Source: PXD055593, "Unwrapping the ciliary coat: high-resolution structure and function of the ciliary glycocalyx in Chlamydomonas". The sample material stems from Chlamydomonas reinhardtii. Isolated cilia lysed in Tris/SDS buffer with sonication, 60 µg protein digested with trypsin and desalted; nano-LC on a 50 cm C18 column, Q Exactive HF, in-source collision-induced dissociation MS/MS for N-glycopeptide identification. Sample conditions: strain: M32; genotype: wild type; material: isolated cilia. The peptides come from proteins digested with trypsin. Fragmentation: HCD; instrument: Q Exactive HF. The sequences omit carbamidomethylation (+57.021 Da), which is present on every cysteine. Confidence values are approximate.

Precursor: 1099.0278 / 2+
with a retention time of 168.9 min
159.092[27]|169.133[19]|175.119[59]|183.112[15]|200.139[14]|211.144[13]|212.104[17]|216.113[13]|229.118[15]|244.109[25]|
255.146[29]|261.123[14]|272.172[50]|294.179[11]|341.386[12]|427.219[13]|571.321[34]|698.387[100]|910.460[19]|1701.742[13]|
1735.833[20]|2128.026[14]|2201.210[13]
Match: GWFAGQQFDHLPDPSELPR
Certainty: highly likely, 90%
PTMs: none
Chemical formula: C101H141N27O29
Monoisotopic mass: 2196.0389 Da
Precursor error: +1.0 ppm
Bonds covered: 6 of 18
Protein: Calcium-transporting ATPase (CHLRE_12g505350v5, A0A2K3D2Z5)
Protein positions: 394-412
Order not shown by the fragments: G1-W2, F3-A4, G5-L11, P12-D13, P14-L17
Assigned peaks: 698.387 = y(6) | 175.119 = y(1) | 272.172 = y(2) | 255.146 = y(2)-NH3 | 159.092 = imm W | 244.109 = b(2) | 1735.833 = y(15) | 910.460 = y(8) | 211.144 = int(LP) | 427.219 = int(PSEL) | 216.113 = a(2)